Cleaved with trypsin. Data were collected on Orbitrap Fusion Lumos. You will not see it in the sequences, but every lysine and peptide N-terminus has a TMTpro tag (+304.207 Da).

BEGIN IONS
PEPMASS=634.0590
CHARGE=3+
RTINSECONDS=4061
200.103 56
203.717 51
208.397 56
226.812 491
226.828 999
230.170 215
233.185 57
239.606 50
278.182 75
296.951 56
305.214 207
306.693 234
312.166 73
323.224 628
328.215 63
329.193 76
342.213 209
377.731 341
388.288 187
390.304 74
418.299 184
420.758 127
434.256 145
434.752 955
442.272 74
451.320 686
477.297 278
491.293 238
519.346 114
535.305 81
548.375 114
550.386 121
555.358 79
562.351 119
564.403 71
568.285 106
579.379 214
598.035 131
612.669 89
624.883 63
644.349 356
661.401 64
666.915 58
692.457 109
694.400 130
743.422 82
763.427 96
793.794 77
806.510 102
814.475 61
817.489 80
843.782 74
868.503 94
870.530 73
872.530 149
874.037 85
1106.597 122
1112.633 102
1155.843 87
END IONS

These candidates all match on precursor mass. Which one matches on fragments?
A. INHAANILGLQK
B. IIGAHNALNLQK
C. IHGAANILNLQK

Candidate C. How many b and y ions does each candidate match? 5 for A, 7 for B and 14 for C.

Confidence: 0.99
Interpreted peaks: y1 +K = 451.320, y2 +Q = 579.379, y3 +L = 692.457, y4 +N = 806.510, b1 +I = 418.299, b2 +H = 555.358, b2++ = 278.182, b3++ +G = 306.693, b4++ +A = 342.213, b5++ +A = 377.731, b6 +N = 868.503, b6++ = 434.752, b7++ +I = 491.293, b10++ +LNL = 661.401, y2-NH3 = 562.351, a1 = 390.304, internal-GAA = 200.103, cleaved tag = 305.214